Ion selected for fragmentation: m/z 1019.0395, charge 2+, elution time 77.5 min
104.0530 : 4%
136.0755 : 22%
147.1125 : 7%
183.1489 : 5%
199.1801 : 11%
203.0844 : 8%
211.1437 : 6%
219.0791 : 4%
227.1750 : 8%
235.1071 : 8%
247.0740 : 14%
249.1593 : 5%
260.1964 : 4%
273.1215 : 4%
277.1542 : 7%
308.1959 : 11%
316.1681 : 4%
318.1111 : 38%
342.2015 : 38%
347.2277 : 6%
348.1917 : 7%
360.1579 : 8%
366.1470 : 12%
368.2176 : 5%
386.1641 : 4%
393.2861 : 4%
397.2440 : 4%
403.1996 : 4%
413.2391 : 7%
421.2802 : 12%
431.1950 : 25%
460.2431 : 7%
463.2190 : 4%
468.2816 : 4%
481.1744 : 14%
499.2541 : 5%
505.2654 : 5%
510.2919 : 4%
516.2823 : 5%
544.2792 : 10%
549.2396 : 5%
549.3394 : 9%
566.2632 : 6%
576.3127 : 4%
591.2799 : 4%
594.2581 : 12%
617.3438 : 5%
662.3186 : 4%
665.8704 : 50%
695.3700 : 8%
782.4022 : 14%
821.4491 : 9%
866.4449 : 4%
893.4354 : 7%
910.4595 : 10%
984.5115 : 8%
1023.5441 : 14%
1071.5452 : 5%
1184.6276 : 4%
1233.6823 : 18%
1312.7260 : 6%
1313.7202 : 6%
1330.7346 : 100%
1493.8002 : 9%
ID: LLDMAYPPIIQSGGAYSLK
Est. probability: 99%
Mods: none; Theoretical neutral mass: 2036.0652 Da; Precursor mass error: -0.4 ppm; Share of listed intensity explained: 79%; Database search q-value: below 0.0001; Protein match: FACT complex subunit spt16 (dre4, Q8IRG6); Stretches of unproven order: M4-A5, P8-I9, G13-A15
Interpreted peaks:
104.0530 : 4% "immonium M"
136.0755 : 22% "immonium Y"
147.1125 : 7% "y(1)"
183.1489 : 5% "int. PI-CO"
199.1801 : 11% "a(2)"
203.0844 : 8% "int. MA"
211.1437 : 6% "int. PI"
219.0791 : 4% "int. DM-CO"
227.1750 : 8% "b(2)"
235.1071 : 8% "int. AY"
247.0740 : 14% "int. DM"
249.1593 : 5% "unassigned"
260.1964 : 4% "y(2)"
273.1215 : 4% "unassigned"
277.1542 : 7% "unassigned"
308.1959 : 11% "int. PPI"
316.1681 : 4% "unassigned"
318.1111 : 38% "int. DMA"
342.2015 : 38% "b(3)"
347.2277 : 6% "y(3)"
348.1917 : 7% "unassigned"
360.1579 : 8% "int. LDM"
366.1470 : 12% "int. MAY"
368.2176 : 5% "unassigned"
386.1641 : 4% "unassigned"
393.2861 : 4% "unassigned"
397.2440 : 4% "unassigned"
403.1996 : 4% "unassigned"
413.2391 : 7% "unassigned"
421.2802 : 12% "int. PPII"
431.1950 : 25% "int. LDMA"
460.2431 : 7% "unassigned"
463.2190 : 4% "unassigned"
468.2816 : 4% "unassigned"
481.1744 : 14% "int. DMAY"
499.2541 : 5% "unassigned"
505.2654 : 5% "unassigned"
510.2919 : 4% "y(4)"
516.2823 : 5% "a(5)"
544.2792 : 10% "b(5)"
549.2396 : 5% "unassigned"
549.3394 : 9% "int. PPIIQ"
566.2632 : 6% "unassigned"
576.3127 : 4% "unassigned"
591.2799 : 4% "unassigned"
594.2581 : 12% "unassigned"
617.3438 : 5% "y(12)++"
662.3186 : 4% "unassigned"
665.8704 : 50% "y(13)++"
695.3700 : 8% "y(7)"
782.4022 : 14% "y(8)"
821.4491 : 9% "unassigned"
866.4449 : 4% "unassigned"
893.4354 : 7% "y(9)-NH3"
910.4595 : 10% "y(9)"
984.5115 : 8% "unassigned"
1023.5441 : 14% "y(10)"
1071.5452 : 5% "unassigned"
1184.6276 : 4% "unassigned"
1233.6823 : 18% "y(12)"
1312.7260 : 6% "y(13)-H2O"
1313.7202 : 6% "y(13)-H2O 13C"
1330.7346 : 100% "y(13)"
1493.8002 : 9% "y(14)"

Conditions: The sample analysed here came from Drosophila melanogaster. Protease for the digest: trypsin. Run on Q Exactive, fragmented with HCD.